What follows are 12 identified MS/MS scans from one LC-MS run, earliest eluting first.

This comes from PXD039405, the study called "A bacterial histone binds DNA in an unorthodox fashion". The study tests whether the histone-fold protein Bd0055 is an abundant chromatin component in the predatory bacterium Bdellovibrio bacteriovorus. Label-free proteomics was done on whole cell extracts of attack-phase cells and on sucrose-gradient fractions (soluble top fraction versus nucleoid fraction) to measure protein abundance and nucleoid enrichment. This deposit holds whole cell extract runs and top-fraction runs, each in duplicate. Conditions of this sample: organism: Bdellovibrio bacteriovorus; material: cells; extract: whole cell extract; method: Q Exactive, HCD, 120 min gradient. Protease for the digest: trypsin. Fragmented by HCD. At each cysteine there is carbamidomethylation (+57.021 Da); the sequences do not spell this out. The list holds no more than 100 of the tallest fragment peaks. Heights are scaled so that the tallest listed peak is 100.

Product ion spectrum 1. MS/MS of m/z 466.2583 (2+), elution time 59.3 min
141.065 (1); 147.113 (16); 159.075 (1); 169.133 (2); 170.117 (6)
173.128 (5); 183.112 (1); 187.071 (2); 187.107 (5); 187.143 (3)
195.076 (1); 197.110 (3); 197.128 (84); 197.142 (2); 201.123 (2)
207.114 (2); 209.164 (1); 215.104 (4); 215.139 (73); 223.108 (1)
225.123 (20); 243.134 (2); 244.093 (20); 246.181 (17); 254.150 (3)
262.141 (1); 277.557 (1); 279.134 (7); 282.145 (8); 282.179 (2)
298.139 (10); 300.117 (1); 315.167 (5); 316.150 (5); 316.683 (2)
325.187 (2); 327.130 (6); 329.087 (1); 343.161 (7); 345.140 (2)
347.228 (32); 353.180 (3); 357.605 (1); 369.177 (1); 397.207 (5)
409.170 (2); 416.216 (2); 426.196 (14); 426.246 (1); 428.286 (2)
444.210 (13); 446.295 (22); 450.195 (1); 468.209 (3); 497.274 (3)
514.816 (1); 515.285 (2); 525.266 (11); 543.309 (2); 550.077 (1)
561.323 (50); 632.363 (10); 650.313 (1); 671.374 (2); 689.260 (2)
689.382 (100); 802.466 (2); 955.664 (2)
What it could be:
1. EIGADVTVK, probability 99%
Share of listed intensity explained: 68% | Cleavages seen: 8 of 8 | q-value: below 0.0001 | Protein match: Elongation factor Ts (tsf, P61331) | Organism: Bdellovibrio bacteriovorus | Observed mass: 930.502 Da | Residues whose order the peaks leave open: none
Interpreted peaks:
- y1, 147.113
- y2, 246.181
- y3, 347.228
- y4, 446.295
- y5, 561.323
- y6, 632.363
- y6 2+, 316.683
- y7, 689.382
- y8, 802.466
- b2, 243.134
- y4-H2O, 428.286
- y5-H2O, 543.309
- y7-H2O, 671.374
- b2-H2O, 225.123
- b3-H2O, 282.145
- b4-H2O, 353.180
- b5-H2O, 468.209
- a2, 215.139
- AD-CO internal, 159.075
- VT-CO internal, 173.128
- VT-H2O internal, 183.112
- AD internal, 187.071
- DV-CO internal, 187.107
- VT internal, 201.123
- DV internal, 215.104
- GAD internal, 244.093
- DVT-H2O internal, 298.139
- DVT internal, 316.150
- GADV internal, 343.161

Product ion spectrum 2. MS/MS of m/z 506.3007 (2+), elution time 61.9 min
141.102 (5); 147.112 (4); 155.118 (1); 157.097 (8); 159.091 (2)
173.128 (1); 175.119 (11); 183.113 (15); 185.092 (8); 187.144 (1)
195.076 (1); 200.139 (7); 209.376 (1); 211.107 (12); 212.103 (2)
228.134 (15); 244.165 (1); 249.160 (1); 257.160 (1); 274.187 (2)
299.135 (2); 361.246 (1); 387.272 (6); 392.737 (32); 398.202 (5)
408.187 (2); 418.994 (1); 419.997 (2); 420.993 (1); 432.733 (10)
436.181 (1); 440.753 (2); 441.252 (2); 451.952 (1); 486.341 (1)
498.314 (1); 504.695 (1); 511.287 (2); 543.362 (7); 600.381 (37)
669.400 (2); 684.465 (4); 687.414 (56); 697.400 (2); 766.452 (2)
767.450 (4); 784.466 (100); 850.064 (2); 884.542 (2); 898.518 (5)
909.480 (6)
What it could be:
1. INPSGGVIVR, probability 99%
Share of listed intensity explained: 81% | Cleavages seen: 9 of 9 | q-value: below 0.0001 | Observed mass: 1010.587 Da | Residues whose order the peaks leave open: none
Interpreted peaks:
- y1, 175.119
- y2, 274.187
- y3, 387.272
- y4, 486.341
- y5, 543.362
- y6, 600.381
- y7, 687.414
- y8, 784.466
- y8 2+, 392.737
- y9, 898.518
- b2, 228.134
- y2-NH3, 257.160
- y7-H2O, 669.400
- y8-H2O, 766.452
- y9-H2O 2+, 440.753
- b2-NH3, 211.107
- a2, 200.139
- GV internal, 157.097
- PS internal, 185.092
- NP internal, 212.103
- NPS internal, 299.135
- PSGGV internal, 398.202
- PSGGVI internal, 511.287
- y9-H2O 2+ M+1, 441.252

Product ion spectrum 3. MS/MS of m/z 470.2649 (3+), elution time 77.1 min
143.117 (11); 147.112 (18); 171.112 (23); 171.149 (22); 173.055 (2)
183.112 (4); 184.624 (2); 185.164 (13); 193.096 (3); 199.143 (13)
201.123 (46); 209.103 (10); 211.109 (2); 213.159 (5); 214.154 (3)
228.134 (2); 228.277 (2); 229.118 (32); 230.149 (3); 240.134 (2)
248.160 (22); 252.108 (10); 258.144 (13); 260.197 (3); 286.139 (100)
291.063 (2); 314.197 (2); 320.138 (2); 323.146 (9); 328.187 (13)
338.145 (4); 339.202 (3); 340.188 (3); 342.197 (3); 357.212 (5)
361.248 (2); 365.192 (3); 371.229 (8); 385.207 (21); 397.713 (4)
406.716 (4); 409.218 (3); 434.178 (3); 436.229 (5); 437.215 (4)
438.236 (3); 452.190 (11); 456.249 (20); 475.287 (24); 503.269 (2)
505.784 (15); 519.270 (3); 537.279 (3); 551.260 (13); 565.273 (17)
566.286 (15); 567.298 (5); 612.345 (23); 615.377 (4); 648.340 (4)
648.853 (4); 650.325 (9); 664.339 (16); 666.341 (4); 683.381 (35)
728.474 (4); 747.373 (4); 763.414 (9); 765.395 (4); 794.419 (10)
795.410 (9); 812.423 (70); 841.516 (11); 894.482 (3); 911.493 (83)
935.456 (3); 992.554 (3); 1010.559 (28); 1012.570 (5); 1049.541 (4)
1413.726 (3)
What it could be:
1. LGDIVVEAHNITK, probability 99%
Share of listed intensity explained: 78% | Cleavages seen: 11 of 12 | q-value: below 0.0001 | Protein match: Energy-dependent translational throttle protein EttA (ettA, A0A1Z3NA05) | Organism: Bdellovibrio bacteriovorus | Observed mass: 1407.773 Da | Residues whose order the peaks leave open: L1-G2
Interpreted peaks:
- y1, 147.112
- y2, 248.160
- y3, 361.248
- y4, 475.287
- y5, 612.345
- y6, 683.381
- y6 2+, 342.197
- y7, 812.423
- y7 2+, 406.716
- y8, 911.493
- y8 2+, 456.249
- y9, 1010.559
- y9 2+, 505.784
- b2, 171.112
- b3, 286.139
- y2-H2O, 230.149
- y7-H2O, 794.419
- y7-H2O 2+, 397.713
- y9-H2O, 992.554
- a2, 143.117
- a3, 258.144
- VV-CO internal, 171.149
- GD internal, 173.055
- IV-CO internal, 185.164
- VV internal, 199.143
- DI-CO internal, 201.123
- AH internal, 209.103
- IV internal, 213.159
- NI internal, 228.134
- DI internal, 229.118
- HN internal, 252.108
- AHN internal, 323.146
- DIV internal, 328.187
- EAH internal, 338.145
- HNI internal, 365.192
- GDIV internal, 385.207
- AHNI internal, 436.229
- VEAH internal, 437.215
- EAHN internal, 452.190

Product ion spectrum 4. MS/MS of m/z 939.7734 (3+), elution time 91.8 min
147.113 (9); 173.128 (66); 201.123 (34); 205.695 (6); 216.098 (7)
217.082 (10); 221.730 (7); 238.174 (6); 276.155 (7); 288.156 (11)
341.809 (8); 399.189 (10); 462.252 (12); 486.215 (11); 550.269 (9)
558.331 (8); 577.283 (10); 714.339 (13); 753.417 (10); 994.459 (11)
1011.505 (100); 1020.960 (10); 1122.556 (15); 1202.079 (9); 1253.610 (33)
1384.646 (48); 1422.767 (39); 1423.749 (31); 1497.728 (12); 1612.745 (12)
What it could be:
1. SLSESQQGEM(ox)LNIMNQPSLHDSVEK, probability 90%
Share of listed intensity explained: 70% | Cleavages seen: 11 of 24 | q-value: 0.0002 | Protein match: Tryptophan 2,3-dioxygenase (kynA, Q6MM37) | Organism: Bdellovibrio bacteriovorus | Observed mass: 2816.298 Da | Residues whose order the peaks leave open: S1-L2, E4-N12, N15-Q16, P17-L19, S22-V23
Interpreted peaks:
- y1, 147.113
- y2, 276.155
- y4, 462.252
- y5, 577.283
- y6, 714.339
- y9, 1011.505
- y11, 1253.610
- y12, 1384.646
- y13, 1497.728
- b2, 201.123
- b3, 288.156
- y18-NH3 2+, 1020.960
- b4-H2O, 399.189
- b5-H2O, 486.215
- a2, 173.128
- SQ internal, 216.098
- SE internal, 217.082

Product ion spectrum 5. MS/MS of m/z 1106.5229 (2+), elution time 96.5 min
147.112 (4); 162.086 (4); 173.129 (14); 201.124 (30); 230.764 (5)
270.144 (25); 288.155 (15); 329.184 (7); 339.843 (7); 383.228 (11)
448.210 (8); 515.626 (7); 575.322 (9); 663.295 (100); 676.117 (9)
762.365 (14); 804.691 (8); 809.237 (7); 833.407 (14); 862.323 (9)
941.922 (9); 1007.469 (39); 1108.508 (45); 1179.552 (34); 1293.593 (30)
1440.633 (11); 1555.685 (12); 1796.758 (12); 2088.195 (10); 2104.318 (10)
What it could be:
1. TVSIQQDFNATSSAVGGTDADK, probability 99%
Share of listed intensity explained: 77% | Cleavages seen: 12 of 21 | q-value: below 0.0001 | Protein match: Uncharacterized protein (Bd0739, Q6MPV1) | Organism: Bdellovibrio bacteriovorus | Observed mass: 2211.031 Da | Residues whose order the peaks leave open: T1-V2, I4-Q6, D7-F8, G16-T18, D19-D21
Interpreted peaks:
- y1, 147.112
- y4, 448.210
- y7, 663.295
- y8, 762.365
- y9, 833.407
- y11, 1007.469
- y12, 1108.508
- y13, 1179.552
- y14, 1293.593
- y16, 1555.685
- b2, 201.124
- b3, 288.155
- b3-H2O, 270.144
- b4-H2O, 383.228
- a2, 173.129
- SIQ internal, 329.184

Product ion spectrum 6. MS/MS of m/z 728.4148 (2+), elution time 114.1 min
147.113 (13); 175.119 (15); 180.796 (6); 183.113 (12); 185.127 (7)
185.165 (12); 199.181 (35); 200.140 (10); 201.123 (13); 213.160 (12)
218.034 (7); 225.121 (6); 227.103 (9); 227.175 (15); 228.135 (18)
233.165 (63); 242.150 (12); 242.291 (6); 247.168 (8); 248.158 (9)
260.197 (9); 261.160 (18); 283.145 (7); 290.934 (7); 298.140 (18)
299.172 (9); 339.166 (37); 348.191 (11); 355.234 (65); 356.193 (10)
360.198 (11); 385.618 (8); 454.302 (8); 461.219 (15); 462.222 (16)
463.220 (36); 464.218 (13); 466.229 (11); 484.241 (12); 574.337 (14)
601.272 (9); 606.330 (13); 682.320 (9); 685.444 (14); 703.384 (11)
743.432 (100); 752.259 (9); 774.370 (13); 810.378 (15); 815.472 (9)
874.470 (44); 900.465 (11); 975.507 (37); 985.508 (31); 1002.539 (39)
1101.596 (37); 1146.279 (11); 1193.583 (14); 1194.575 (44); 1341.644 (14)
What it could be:
1. LLQVQMPEASVLK, probability 99%
Share of listed intensity explained: 37% | Cleavages seen: 7 of 12 | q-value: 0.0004 | Protein match: Uncharacterized protein (B9G79_00470, A0A1Z3N3U5) | Organism: Bdellovibrio bacteriovorus | Observed mass: 1454.815 Da | Residues whose order the peaks leave open: P7-V11
Interpreted peaks:
- y1, 147.113
- y2, 260.197
- y7, 743.432
- y8, 874.470
- y10, 1101.596
- b2, 227.175
- b3, 355.234
- b4, 454.302
- y9-NH3, 985.508
- y11-H2O 2+, 606.330
- a2, 199.181
- PEA internal, 298.140
- QVQ internal, 356.193
- PEASV internal, 484.241

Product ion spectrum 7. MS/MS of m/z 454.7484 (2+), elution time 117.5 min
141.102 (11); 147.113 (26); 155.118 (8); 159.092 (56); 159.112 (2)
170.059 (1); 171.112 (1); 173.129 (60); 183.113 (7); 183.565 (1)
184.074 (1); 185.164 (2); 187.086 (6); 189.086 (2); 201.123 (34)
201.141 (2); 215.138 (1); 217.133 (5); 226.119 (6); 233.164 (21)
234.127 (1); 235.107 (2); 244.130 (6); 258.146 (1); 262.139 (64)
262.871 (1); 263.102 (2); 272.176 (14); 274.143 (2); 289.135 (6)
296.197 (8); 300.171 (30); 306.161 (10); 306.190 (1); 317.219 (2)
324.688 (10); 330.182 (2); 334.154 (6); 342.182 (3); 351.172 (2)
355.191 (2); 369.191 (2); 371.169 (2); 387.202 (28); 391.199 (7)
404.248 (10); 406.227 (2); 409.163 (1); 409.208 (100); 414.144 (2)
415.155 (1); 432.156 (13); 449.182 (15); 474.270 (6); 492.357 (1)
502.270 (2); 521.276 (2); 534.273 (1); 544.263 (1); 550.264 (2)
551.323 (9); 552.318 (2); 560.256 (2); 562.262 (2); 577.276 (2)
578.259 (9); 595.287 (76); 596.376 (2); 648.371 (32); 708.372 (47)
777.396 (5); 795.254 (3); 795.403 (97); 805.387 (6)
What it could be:
1. LSLWFDK, probability 99%
Share of listed intensity explained: 78% | Cleavages seen: 6 of 6 | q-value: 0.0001 | Protein match: EF-hand domain-containing protein (Bd2723, Q6MJP7) | Organism: Bdellovibrio bacteriovorus | Observed mass: 907.482 Da | Residues whose order the peaks leave open: none
Interpreted peaks:
- y1, 147.113
- y2, 262.139
- y3, 409.208
- y4, 595.287
- y5, 708.372
- y6, 795.403
- b2, 201.123
- y2-H2O, 244.130
- y3-H2O, 391.199
- y4-H2O, 577.276
- y4-NH3, 578.259
- y6-H2O, 777.396
- b2-H2O, 183.113
- b3-H2O, 296.197
- a2, 173.129
- FD-CO internal, 235.107
- FD internal, 263.102
- LW-CO internal, 272.176
- LW internal, 300.171
- WF-CO internal, 306.161
- WF internal, 334.154
- SLW-H2O internal, 369.191
- SLW internal, 387.202
- WFD internal, 449.182
- SLWF internal, 534.273
- LWFD internal, 562.262
- imm. W, 159.092

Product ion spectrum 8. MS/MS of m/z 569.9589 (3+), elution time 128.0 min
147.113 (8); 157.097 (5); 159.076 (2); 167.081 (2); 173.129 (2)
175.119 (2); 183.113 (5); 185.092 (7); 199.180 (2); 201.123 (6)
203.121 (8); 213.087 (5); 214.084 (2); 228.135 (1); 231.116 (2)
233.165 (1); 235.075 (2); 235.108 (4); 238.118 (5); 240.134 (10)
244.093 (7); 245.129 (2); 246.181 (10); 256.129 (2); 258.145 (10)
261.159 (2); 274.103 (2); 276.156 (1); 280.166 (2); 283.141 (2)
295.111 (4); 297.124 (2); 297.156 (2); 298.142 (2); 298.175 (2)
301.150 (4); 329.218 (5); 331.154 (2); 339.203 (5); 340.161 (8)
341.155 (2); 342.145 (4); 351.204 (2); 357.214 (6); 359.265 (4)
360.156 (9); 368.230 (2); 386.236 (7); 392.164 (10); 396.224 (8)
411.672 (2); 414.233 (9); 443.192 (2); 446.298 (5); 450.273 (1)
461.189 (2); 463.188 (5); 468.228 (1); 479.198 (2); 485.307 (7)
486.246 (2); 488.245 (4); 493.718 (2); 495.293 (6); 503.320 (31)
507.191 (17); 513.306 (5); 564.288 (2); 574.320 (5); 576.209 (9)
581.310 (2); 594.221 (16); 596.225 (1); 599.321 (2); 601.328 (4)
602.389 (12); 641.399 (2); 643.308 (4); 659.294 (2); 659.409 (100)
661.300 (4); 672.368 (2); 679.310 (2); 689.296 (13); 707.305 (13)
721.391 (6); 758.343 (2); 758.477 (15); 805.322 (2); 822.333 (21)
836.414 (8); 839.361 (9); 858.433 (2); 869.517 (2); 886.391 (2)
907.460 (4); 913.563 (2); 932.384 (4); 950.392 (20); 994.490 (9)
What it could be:
1. DPFM(ox)SIDQVGVGSLVK, probability 99%
Share of listed intensity explained: 69% | Cleavages seen: 14 of 15 | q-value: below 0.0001 | Protein match: Pyruvate, phosphate dikinase (B9G79_12955, A0A1Z3NAB0) | Organism: Bdellovibrio bacteriovorus | Observed mass: 1706.855 Da | Residues whose order the peaks leave open: D1-P2
Interpreted peaks:
- y1, 147.113
- y2, 246.181
- y3, 359.265
- y4, 446.298
- y5, 503.320
- y6, 602.389
- y7, 659.409
- y8, 758.477
- b2, 213.087
- b3, 360.156
- b4, 507.191
- b5, 594.221
- b6, 707.305
- b7, 822.333
- b8, 950.392
- y5-H2O, 485.307
- y7-H2O, 641.399
- b3-H2O, 342.145
- b4-CH4SO, 443.192
- b5-H2O, 576.209
- b6-CH4SO, 643.308
- b6-H2O, 689.296
- b8-CH4SO, 886.391
- b8-H2O, 932.384
- a2, 185.092
- a4, 479.198
- a6, 679.310
- parent-NH3 3+, 564.288
- VG internal, 157.097
- SI-CO internal, 173.129
- SI-H2O internal, 183.113
- SI internal, 201.123
- QV internal, 228.135
- M(ox)S internal, 235.075
- GSL-H2O internal, 240.134
- DQ internal, 244.093
- PF internal, 245.129
- GSL internal, 258.145
- FM(ox) internal, 295.111
- GVGS internal, 301.150
- VGSL internal, 357.214
- PFM(ox) internal, 392.164
- M(ox)SID internal, 463.188

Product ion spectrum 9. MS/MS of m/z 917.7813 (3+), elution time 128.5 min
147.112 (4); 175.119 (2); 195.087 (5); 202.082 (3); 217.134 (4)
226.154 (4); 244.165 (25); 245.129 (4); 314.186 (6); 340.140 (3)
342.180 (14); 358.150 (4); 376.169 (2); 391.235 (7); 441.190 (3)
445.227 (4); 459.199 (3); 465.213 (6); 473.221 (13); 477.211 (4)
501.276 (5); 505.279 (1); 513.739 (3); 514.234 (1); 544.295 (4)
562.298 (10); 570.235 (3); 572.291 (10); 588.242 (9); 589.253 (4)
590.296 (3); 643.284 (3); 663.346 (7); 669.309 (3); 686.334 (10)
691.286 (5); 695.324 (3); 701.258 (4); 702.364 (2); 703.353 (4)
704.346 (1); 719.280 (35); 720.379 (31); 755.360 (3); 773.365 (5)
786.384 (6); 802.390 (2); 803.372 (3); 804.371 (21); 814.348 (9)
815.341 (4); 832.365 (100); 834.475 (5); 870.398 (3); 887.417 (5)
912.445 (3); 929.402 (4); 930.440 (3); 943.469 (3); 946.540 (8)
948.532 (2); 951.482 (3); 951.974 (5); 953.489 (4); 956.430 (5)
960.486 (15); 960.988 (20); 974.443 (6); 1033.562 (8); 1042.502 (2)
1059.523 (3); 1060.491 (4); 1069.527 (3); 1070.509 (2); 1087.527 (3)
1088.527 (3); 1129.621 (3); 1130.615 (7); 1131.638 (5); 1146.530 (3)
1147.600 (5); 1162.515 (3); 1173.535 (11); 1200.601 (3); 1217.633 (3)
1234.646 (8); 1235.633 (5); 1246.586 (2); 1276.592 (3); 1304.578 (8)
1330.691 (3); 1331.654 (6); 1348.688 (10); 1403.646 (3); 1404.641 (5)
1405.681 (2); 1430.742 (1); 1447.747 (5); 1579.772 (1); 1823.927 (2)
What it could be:
1. HGYTEMIPPFMVNSNSLLGTGNFPK, probability 99%
Share of listed intensity explained: 68% | Cleavages seen: 21 of 24 | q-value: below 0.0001 | Protein match: Serine--tRNA ligase (serS, Q6MRK1) | Organism: Bdellovibrio bacteriovorus | Observed mass: 2750.322 Da | Residues whose order the peaks leave open: H1-G2, L17-G19
Interpreted peaks:
- y1, 147.112
- y2, 244.165
- y3, 391.235
- y4, 505.279
- y5, 562.298
- y6, 663.346
- y9, 946.540
- y10, 1033.562
- y11, 1147.600
- y12, 1234.646
- y13, 1348.688
- y14, 1447.747
- y18 2+, 960.486
- b2, 195.087
- b3, 358.150
- b4, 459.199
- b5, 588.242
- b6, 719.280
- b7, 832.365
- b8 2+, 465.213
- b9 2+, 513.739
- b10, 1173.535
- b11, 1304.578
- b12, 1403.646
- y2-H2O, 226.154
- y7-H2O, 702.364
- y13-NH3, 1331.654
- y18-H2O 2+, 951.482
- y18-NH3 2+, 951.974
- b3-H2O, 340.140
- b4-H2O, 441.190
- b5-H2O, 570.235
- b7-H2O, 814.348
- a6, 691.286
- a7, 804.371
- a11, 1276.592
- NS internal, 202.082
- PF-CO internal, 217.134
- PF internal, 245.129
- PPF internal, 342.180
- PFM internal, 376.169
- PPFM internal, 473.221
- PPFMV internal, 572.291
- PPFMVN internal, 686.334
- y18 2+ M+1, 960.988
- b12 M+1, 1404.641

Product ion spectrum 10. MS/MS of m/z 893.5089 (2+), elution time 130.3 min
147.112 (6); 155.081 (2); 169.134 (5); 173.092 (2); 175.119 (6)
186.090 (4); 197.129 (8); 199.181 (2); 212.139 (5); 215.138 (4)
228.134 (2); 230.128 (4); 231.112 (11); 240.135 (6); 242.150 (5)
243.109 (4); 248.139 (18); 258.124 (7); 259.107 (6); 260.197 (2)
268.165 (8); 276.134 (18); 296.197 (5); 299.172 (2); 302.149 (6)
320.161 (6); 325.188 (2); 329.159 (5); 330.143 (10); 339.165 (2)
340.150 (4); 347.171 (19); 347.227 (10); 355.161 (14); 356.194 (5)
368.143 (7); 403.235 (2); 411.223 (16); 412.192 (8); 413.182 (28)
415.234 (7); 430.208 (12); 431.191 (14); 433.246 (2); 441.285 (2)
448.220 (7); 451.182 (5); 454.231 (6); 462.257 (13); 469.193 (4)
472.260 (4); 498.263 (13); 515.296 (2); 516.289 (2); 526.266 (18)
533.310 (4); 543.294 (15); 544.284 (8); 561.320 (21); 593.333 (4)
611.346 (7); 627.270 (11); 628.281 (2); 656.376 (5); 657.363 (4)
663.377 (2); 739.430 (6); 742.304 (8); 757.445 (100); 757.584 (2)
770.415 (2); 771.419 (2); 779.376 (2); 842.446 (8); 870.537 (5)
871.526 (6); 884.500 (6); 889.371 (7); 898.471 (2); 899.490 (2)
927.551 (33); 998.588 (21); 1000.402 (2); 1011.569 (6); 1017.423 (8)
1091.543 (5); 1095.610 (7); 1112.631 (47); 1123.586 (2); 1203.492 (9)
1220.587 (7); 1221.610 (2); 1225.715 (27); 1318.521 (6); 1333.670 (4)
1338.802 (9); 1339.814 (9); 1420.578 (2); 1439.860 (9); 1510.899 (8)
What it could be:
1. QFATLINAGIPVVDSLK, probability 99%
Share of listed intensity explained: 65% | Cleavages seen: 13 of 16 | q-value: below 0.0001 | Observed mass: 1785.003 Da | Residues whose order the peaks leave open: Q1-F2, P11-V12
Interpreted peaks:
- y1, 147.112
- y2, 260.197
- y3, 347.227
- y4, 462.257
- y5, 561.320
- y7, 757.445
- y8, 870.537
- y9, 927.551
- y10, 998.588
- y11, 1112.631
- y13, 1338.802
- y14, 1439.860
- y15, 1510.899
- b2, 276.134
- b3, 347.171
- b4, 448.220
- y7-H2O, 739.430
- y11-NH3, 1095.610
- b2-H2O, 258.124
- b2-NH3, 259.107
- b3-H2O, 329.159
- b3-NH3, 330.143
- b4-H2O, 430.208
- b4-NH3, 431.191
- b5-H2O, 543.294
- b5-NH3, 544.284
- b6-H2O, 656.376
- b6-NH3, 657.363
- b7-H2O, 770.415
- b8-NH3, 842.446
- b9-H2O, 898.471
- b10-H2O, 1011.569
- a2, 248.139
- parent-H2O 2+, 884.500
- AT-H2O internal, 155.081
- PV-CO internal, 169.134
- AT internal, 173.092
- PV internal, 197.129
- TL internal, 215.138
- IN internal, 228.134
- AGI internal, 242.150
- NAG internal, 243.109
- GIP internal, 268.165
- PVV internal, 296.197
- INA internal, 299.172
- FAT-H2O internal, 302.149
- FAT internal, 320.161
- INAG internal, 356.194
- PVVD internal, 411.223
- FATL internal, 433.246
- y13 M+1, 1339.814

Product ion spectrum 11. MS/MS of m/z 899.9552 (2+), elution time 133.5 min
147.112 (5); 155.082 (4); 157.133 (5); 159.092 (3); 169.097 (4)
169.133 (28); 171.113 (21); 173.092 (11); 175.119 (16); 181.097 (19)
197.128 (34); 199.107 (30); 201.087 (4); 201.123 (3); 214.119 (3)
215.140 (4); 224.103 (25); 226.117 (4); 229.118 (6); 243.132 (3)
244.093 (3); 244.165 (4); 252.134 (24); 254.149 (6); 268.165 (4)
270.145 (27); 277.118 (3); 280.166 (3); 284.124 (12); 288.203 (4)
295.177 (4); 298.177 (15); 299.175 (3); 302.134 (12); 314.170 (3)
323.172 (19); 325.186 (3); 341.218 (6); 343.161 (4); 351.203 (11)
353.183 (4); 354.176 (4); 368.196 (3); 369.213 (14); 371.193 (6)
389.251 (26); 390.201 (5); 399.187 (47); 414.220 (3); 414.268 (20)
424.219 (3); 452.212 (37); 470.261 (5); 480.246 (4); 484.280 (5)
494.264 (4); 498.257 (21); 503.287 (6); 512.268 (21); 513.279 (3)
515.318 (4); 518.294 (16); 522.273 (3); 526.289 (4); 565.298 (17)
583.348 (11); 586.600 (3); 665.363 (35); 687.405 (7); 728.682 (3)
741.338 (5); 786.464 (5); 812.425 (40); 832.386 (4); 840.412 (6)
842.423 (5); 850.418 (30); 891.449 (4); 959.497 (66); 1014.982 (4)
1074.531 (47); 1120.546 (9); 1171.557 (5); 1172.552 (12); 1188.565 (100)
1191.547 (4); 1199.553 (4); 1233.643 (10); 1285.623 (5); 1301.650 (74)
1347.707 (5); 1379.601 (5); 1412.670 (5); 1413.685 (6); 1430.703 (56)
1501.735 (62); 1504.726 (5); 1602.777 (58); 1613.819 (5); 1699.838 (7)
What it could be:
1. VPTAELNDFFFETIR, probability 99%
Share of listed intensity explained: 75% | Cleavages seen: 14 of 14 | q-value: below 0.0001 | Protein match: GTPase Der (der, A0A1Z3N8K0) | Organism: Bdellovibrio bacteriovorus | Observed mass: 1797.896 Da | Residues whose order the peaks leave open: none
Interpreted peaks:
- y1, 175.119
- y2, 288.203
- y3, 389.251
- y4, 518.294
- y5, 665.363
- y6, 812.425
- y7, 959.497
- y7 2+, 480.246
- y8, 1074.531
- y9, 1188.565
- y10, 1301.650
- y11, 1430.703
- y12, 1501.735
- y13, 1602.777
- y14, 1699.838
- y14 2+, 850.418
- b2, 197.128
- b3, 298.177
- b4, 369.213
- b5, 498.257
- b8, 840.412
- y9-NH3, 1171.557
- y11-H2O, 1412.670
- y11-NH3, 1413.685
- b3-H2O, 280.166
- b4-H2O, 351.203
- a2, 169.133
- a4, 341.218
- a5, 470.261
- parent-NH3 2+, 891.449
- TA-H2O internal, 155.082
- PT-CO internal, 171.113
- TA internal, 173.092
- PT-H2O internal, 181.097
- PT internal, 199.107
- AE internal, 201.087
- TI internal, 215.140
- EL internal, 243.132
- PTA-H2O internal, 252.134
- PTA internal, 270.145
- FE internal, 277.118
- TAE-H2O internal, 284.124
- TAE internal, 302.134
- AEL internal, 314.170
- LND internal, 343.161
- PTAE internal, 399.187
- PTAEL internal, 512.268

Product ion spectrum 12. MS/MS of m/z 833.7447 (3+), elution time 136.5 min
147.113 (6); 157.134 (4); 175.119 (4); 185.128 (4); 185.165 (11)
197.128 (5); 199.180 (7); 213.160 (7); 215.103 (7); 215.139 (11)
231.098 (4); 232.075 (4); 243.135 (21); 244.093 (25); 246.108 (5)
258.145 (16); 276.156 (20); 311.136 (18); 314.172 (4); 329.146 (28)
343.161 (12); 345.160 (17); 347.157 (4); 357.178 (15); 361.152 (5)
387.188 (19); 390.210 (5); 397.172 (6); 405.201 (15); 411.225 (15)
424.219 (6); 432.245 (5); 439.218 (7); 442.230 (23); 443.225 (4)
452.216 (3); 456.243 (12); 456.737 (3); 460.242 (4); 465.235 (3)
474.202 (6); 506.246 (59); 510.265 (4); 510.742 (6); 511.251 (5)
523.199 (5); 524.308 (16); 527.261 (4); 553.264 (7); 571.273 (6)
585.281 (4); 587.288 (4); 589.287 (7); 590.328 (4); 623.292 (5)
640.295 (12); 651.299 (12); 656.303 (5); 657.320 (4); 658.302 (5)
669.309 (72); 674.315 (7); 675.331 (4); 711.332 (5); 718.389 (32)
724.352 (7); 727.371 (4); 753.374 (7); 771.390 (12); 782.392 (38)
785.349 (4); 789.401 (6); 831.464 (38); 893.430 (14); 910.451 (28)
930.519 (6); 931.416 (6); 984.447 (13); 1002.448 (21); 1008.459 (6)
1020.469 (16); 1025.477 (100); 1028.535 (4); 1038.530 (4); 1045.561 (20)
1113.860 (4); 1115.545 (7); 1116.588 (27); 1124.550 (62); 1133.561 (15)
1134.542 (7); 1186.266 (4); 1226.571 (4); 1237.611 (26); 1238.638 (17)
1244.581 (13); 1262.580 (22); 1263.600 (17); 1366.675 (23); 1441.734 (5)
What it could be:
1. SGTTIESLCALELVDQIYTEEK, probability 99%
Share of listed intensity explained: 67% | Cleavages seen: 17 of 21 | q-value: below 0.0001 | Protein match: Glucose-6-phosphate isomerase (B9G79_14760, A0A1Z3NBC0) | Organism: Bdellovibrio bacteriovorus | Observed mass: 2498.212 Da | Residues whose order the peaks leave open: S1-T3, S7-L8, C9-A10
Interpreted peaks:
- y1, 147.113
- y2, 276.156
- y3, 405.201
- y4, 506.246
- y5, 669.309
- y6, 782.392
- y7, 910.451
- y8, 1025.477
- y9, 1124.550
- y11, 1366.675
- b3, 246.108
- b4, 347.157
- b5, 460.242
- b6, 589.287
- b8, 789.401
- b10, 1020.469
- b11, 1133.561
- b12, 1262.580
- y2-H2O, 258.145
- y3-H2O, 387.188
- y5-H2O, 651.299
- y7-NH3, 893.430
- y8-NH3, 1008.459
- y11-NH3 2+, 675.331
- b4-H2O, 329.146
- b5-H2O, 442.230
- b6-H2O, 571.273
- b7-H2O, 658.302
- b8-H2O, 771.390
- b9-H2O, 931.416
- b10-H2O, 1002.448
- b11-H2O, 1115.545
- b12-H2O, 1244.581
- a5, 432.245
- AL-CO internal, 157.134
- AL internal, 185.128
- LV-CO internal, 185.165
- TI-H2O internal, 197.128
- LV internal, 213.160
- VD internal, 215.103
- TI internal, 215.139
- TE internal, 231.098
- CA internal, 232.075
- IE internal, 243.135
- DQ internal, 244.093
- ALE internal, 314.172
- VDQ internal, 343.161
- LCA internal, 345.160
- DQI internal, 357.178
- SLC internal, 361.152
- LVDQ internal, 456.243
- CALE internal, 474.202